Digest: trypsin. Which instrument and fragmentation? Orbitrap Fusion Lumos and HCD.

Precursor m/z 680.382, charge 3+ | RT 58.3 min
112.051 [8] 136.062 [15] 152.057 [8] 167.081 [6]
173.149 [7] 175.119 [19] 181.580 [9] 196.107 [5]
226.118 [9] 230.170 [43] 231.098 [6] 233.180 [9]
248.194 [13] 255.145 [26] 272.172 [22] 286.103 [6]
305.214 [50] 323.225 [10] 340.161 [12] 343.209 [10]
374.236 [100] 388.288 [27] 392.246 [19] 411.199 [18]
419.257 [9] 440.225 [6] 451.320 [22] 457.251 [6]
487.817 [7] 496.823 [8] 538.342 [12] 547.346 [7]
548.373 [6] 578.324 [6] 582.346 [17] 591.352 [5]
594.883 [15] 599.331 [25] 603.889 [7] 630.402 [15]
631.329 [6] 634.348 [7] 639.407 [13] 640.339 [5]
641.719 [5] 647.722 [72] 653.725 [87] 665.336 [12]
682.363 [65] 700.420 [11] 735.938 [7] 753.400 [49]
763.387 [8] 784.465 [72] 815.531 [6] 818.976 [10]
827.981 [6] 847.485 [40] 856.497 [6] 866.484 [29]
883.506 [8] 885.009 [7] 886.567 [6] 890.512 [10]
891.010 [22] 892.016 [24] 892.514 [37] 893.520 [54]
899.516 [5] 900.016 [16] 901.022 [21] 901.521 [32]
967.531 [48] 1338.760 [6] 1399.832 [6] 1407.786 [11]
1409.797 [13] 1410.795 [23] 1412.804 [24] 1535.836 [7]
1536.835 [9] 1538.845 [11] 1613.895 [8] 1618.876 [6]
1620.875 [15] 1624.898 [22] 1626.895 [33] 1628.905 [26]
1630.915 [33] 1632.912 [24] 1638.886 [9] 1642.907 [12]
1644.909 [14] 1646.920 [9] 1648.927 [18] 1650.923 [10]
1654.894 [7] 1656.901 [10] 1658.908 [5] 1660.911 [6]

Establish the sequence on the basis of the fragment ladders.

The neutral mass of the precursor (m/z 680.382, 3+) is 2038.124 Da.

Reading the y ions from the C-terminus, with water plus a proton (19.018) as the start:
y1 175.119: +156.101 = R
y2 272.172: +97.053 = P
y3 343.209: +71.037 = A
y4 457.251: +114.042 = N
y6 682.363: +225.112 = a gap, perhaps P + Q
y7 753.400: +71.037 = A
y8 866.484: +113.084 = L/I
y9 967.531: +101.047 = T
y10 1399.832: +432.301 = K(+304.21)
Remaining mass between the last y ion and MH+: 639.30 = a gap, not read here

So far the sequence reads (639.30 Da)K[TMTpro]TLA(225.112 Da)NAPR, with masses in place of the unread parts. I and L are not distinguished.

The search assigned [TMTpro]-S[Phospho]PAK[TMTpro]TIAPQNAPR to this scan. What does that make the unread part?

[TMTpro]-S[Phospho]PA weighs 639.295, for the gap of 639.30.
PQ weighs 225.111, for the gap of 225.112.
Peptide mass: 2038.122 Da (calculated).

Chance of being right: 99%
Marked peaks: 175.119 [y(1) +R], 272.172 [y(2) +P], 343.209 [y(3) +A], 457.251 [y(4) +N], 682.363 [y(6) +PQ], 753.400 [y(7) +A], 866.484 [y(8) +I], 967.531 [y(9) +T], 1399.832 [y(10) +K[TMTpro]], 700.420 [y(10)^2+], 735.938 [y(11)^2+ +A], 784.465 [y(12)^2+ +P], 255.145 [y(2)-NH3], 440.225 [y(4)-NH3], 665.336 [y(6)-NH3], 487.817 [b(4)-H3PO4^2+], 538.342 [b(5)-H3PO4^2+], 578.324 [b(5)-H2O^2+], 594.883 [b(6)-H3PO4^2+], 630.402 [b(7)-H3PO4^2+], 647.722 [parent-H3PO4^3+], 340.161 [int. PQN], 411.199 [int. APQN], 815.531 [int. PAK[TMTpro]TI], 886.567 [int. PAK[TMTpro]TIA], 305.214 [whole tag]